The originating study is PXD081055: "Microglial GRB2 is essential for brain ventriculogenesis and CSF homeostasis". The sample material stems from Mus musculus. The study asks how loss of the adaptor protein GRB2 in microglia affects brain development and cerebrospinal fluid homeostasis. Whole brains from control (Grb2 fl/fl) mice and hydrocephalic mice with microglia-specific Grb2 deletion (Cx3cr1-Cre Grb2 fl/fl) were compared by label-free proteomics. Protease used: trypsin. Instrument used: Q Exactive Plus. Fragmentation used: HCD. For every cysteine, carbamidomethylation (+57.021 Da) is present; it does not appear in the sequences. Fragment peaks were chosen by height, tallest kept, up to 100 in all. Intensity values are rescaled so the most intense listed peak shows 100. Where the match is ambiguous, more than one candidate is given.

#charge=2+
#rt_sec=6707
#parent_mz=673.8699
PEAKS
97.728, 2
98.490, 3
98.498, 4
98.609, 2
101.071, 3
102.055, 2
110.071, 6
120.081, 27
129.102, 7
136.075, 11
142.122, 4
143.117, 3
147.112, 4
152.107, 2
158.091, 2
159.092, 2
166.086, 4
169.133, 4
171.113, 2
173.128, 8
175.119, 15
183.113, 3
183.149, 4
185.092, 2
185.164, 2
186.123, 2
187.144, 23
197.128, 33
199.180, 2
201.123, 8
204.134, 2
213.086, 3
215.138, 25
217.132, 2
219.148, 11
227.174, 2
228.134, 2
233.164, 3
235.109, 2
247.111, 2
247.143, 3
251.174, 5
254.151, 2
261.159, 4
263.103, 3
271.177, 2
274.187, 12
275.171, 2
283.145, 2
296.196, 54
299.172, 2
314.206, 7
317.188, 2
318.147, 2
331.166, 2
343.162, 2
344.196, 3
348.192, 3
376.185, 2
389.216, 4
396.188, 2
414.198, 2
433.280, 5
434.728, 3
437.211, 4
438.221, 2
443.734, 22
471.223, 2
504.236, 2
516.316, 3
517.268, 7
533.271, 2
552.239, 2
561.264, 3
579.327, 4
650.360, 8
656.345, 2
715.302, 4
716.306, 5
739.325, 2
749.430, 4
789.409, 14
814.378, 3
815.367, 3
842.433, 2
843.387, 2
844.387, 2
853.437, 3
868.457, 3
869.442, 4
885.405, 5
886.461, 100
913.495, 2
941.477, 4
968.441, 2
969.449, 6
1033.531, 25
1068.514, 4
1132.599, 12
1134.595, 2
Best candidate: LTVFPDGTLEVR
Conf.: 0.99
PTMs: none; Chemical formula: C61H99N15O19; Monoisotopic mass: 1345.7242 Da; Mass error: +0.8 ppm; Matched intensity: 66%; Cleavages seen: 7 of 11; Organism: Mus musculus; Precursor neutral mass: 1345.725 Da; Order taken from the database: L1-T2, D6-T8, L9-E10
Annotated peaks: Imm-E = 102.055; Imm-F = 120.081; y1-NH3 = 158.091; internal TV-CO = 173.128; y1 = 175.119; internal TV-H2O = 183.113; internal PD-CO = 185.092; a2 = 187.144; b2-H2O = 197.128; internal TV = 201.123; internal PD = 213.086; b2 = 215.138; internal VF-CO = 219.148; internal VF = 247.143; y2 = 274.187; b3-H2O = 296.196; b3 = 314.206; internal VFP = 344.196; internal TVF = 348.192; y8-H2O++ = 434.728; y8++ = 443.734; y4 = 516.316; y9++ = 517.268; y7 = 789.409; y8-H2O = 868.457; y8-NH3 = 869.442; y8 = 886.461; y9 = 1033.531; y10 = 1132.599
Likely interfering peptide: TLVM(ox)AVYDFDR, 2+, precursor 673.32. Ions: y3 = 437.211; y4 = 552.239; y5 = 715.302; y7 = 885.405